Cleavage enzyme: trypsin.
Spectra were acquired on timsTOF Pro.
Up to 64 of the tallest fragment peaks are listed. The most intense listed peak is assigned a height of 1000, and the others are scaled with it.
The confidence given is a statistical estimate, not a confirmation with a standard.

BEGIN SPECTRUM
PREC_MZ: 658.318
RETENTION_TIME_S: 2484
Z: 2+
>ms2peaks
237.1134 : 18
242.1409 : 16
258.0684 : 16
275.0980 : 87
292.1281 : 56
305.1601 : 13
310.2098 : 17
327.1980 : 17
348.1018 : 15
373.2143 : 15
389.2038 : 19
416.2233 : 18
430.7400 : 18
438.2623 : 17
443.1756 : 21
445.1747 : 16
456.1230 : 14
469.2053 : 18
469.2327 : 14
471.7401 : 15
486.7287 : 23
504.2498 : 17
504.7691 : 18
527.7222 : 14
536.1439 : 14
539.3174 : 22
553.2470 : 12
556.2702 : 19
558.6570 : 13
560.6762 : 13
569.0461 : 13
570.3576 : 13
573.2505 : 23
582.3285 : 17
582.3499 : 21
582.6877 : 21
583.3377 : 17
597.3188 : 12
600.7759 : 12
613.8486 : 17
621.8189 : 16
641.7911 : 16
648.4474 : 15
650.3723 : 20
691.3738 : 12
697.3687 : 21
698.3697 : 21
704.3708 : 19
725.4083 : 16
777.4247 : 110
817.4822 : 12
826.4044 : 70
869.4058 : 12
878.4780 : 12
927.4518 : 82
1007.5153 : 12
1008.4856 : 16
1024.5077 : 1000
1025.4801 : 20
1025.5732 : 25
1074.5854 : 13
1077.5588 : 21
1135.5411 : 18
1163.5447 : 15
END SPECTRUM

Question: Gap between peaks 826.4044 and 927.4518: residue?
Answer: For a gap of 101.0474, the match is threonine (T), with residue mass 101.0477.

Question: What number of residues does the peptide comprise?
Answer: It contains 10 residues.

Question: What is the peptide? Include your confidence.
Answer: YQPTEDLFFR
Match confidence: very high, 99%

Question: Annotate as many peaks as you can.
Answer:
1024.5077: y8
275.0980: b2-NH3
927.4518: y7
826.4044: y6
292.1281: b2
443.1756: internal PTED
582.3499: y4
697.3687: y5
1135.5411: y9-NH3
504.2498: y8-NH3 2+
305.1601: y2-NH3

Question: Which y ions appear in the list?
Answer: y4, y5, y6, y7 and y8.